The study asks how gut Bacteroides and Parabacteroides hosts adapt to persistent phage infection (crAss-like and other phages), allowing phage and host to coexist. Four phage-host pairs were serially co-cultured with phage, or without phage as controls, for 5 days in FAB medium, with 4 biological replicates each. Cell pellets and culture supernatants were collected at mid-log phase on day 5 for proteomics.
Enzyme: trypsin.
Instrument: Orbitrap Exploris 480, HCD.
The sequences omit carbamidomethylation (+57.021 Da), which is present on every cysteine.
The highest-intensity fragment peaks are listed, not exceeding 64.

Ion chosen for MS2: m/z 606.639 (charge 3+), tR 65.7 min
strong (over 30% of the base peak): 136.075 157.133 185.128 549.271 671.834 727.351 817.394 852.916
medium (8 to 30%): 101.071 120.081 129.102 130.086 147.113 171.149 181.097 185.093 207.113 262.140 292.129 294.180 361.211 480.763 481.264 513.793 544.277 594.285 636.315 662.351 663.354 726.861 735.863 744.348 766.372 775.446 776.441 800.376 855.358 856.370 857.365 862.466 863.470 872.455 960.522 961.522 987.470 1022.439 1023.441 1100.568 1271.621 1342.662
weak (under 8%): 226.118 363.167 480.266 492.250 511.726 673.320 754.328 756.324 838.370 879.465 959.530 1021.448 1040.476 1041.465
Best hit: LAYQAGNLDKAESYFK
Confidence in the match: tentative
Not ruled out: LAYQAGNIDKAESYFK (tentative)
Neutral mass: 1816.895 Da
Labelled peaks (top candidate): 147.11: y1, 294.18: y2, 544.28: y4, 673.32: y5, 744.35: y6, 872.46: y7, 987.47: y8, 1100.57: y9, 1271.62: y11, 636.32: y11^2+, 1342.66: y12, 671.83: y12^2+, 735.86: y13^2+, 817.39: y14^2+, 852.92: y15^2+, 185.13: b2, 129.10: y1-H2O, 130.09: y1-NH3, 726.86: y13-H2O^2+, 727.35: y13-NH3^2+, 157.13: a2, 292.13: internal YQ, 363.17: internal AYQ, 101.07: imm. Q, 120.08: imm. F, 136.08: imm. Y
Probably co-isolated: VVEHECTPSILGMVDK, charge 3, m/z 605.30; its peaks: 262.14: y2, 492.25: y4, 549.27: y5, 594.29: b5, 662.35: y6, 862.47: y8